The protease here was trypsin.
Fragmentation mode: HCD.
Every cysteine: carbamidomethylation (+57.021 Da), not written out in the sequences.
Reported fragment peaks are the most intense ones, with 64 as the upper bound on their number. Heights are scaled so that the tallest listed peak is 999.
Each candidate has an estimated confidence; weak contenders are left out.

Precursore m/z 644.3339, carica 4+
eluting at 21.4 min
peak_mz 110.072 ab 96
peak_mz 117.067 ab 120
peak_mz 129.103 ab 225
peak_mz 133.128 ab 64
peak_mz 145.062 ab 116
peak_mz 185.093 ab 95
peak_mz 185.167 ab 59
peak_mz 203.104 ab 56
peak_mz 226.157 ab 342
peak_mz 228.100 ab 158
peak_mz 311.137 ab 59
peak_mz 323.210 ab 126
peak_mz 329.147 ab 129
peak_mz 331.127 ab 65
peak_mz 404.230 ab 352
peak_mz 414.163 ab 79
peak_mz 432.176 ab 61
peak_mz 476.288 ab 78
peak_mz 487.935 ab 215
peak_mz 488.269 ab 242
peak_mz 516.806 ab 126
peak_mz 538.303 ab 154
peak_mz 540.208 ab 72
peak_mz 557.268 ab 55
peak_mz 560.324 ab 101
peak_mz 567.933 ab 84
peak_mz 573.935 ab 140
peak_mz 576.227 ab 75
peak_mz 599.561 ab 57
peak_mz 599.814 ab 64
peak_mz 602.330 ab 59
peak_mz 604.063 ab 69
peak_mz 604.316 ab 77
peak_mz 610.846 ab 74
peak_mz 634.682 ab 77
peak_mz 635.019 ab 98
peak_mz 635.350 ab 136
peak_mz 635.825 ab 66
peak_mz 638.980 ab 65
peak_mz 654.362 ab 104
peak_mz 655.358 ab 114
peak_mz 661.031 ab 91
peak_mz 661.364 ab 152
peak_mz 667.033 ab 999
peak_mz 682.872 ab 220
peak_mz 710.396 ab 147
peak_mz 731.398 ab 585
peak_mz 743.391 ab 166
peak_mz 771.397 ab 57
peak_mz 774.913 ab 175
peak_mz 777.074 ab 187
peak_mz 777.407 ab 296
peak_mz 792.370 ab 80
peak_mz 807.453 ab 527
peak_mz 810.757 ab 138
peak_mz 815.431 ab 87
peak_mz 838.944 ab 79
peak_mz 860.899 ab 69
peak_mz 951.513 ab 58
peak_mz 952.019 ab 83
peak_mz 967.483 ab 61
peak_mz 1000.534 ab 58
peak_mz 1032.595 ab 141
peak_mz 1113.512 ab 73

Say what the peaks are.
mz,ion
667.033,y19^3
731.398,y14^2
807.453,y7
404.230,y7^2
226.157,internal PK
777.407,y22^3 M+1
488.269,y14^3 M+1
682.872,y13^2
487.935,y14^3
777.074,y22^3
774.913,y15^2
743.391,y21^3
228.100,b3-H2O
538.303,internal PPKQS
710.396,y6
1032.595,y9
810.757,y23^3
635.350,y18^3 M+2
329.147,b4-H2O
516.806,y9^2
323.210,internal PPK
117.067,a2
145.062,b2
654.362,y12^2
560.324,y10^2
635.019,y18^3 M+1
110.072,imm(H)
185.093,internal SP
952.019,y18^2 M+1
838.944,y16^2
476.288,y4
634.682,y18^3
576.227,b6
610.846,y11^2
331.127,internal TND
432.176,internal TTND
602.330,y17^3
951.513,y18^2
203.104,internal TT
557.268,b11^2

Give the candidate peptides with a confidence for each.
GSTTNDPPKQSPGSTSPKPPHTLSR
Certainty: 0.99

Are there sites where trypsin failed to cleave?
Uncut after K9; total 1.